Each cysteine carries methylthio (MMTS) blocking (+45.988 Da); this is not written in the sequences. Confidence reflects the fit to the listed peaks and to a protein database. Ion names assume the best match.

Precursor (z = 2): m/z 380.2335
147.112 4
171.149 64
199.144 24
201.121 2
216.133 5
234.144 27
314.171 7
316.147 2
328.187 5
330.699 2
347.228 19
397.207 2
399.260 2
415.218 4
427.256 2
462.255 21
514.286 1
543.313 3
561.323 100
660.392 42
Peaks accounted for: y1 at 147.112, y5 at 561.323, y6 at 660.392, y6++ at 330.699, b2 at 199.144, b4 at 427.256, b5 at 514.286, y5-H2O at 543.313, a2 at 171.149, a4 at 399.260, IDS internal at 316.147, VID internal at 328.187, VIDS internal at 415.218
Assignment: VVIDSVK, about even, 50%; or VVTVDVK, less likely, 35%; or something unlisted, less likely, 15%
More than one sequence is compatible with the scan.
Neutral mass: 758.452 Da

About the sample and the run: Proteolysis: trypsin. Data were collected on LTQ Orbitrap Elite.